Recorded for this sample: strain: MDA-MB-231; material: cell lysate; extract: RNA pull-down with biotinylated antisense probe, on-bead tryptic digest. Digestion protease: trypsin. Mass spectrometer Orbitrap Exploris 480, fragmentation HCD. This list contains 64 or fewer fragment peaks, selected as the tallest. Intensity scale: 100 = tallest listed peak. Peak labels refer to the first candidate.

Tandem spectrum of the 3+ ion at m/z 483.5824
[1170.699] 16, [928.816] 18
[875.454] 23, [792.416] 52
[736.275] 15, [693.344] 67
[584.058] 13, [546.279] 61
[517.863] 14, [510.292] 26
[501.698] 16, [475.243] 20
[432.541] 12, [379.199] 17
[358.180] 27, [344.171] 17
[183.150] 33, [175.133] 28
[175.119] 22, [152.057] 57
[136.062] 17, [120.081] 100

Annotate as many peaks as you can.
175.119 -> y1; 475.243 -> y3; 546.279 -> y4; 693.344 -> y5; 792.416 -> y6; 510.292 -> b5; 344.171 -> y2-NH3; 875.454 -> y7-CH4SO; 379.199 -> b4-H2O; 358.180 -> int. PLM[Oxidation]; 120.081 -> imm F

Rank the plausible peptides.
EGLPLM[Oxidation]VFANWR
Conf.: 0.99

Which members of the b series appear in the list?
b5.